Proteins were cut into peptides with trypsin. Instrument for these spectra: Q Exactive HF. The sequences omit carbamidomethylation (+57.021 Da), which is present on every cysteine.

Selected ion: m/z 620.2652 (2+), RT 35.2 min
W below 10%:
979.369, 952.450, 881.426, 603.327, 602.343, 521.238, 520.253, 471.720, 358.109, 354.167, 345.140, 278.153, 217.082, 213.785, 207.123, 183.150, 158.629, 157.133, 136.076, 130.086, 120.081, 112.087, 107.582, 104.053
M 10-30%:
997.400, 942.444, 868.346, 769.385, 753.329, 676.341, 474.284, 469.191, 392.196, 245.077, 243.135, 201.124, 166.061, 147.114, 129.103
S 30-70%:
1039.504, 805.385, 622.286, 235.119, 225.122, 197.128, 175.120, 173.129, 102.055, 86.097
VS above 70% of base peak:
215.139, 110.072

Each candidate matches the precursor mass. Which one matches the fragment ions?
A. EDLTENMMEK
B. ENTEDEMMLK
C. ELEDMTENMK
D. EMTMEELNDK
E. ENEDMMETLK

C fits best.

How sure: 99%
Fragment matches: immonium L/I = 86.10; a1 = 102.06; immonium M = 104.05; y1-H2O = 129.10; y1-NH3 = 130.09; y1 = 147.11; a2 = 215.14; b2-H2O = 225.12; b2 = 243.14; y2 = 278.15; int(TEN) = 345.14; b3-H2O = 354.17; y3 = 392.20; b4-H2O = 469.19; y4 = 521.24; y5 = 622.29; y6 = 753.33; y7 = 868.35; y8 = 997.40
Likely also present: SLPHESDWIR (2+), giving y1 = 175.12; b2 = 201.12; y3 = 474.28; y5 = 676.34; y6 = 805.39; y7 = 942.44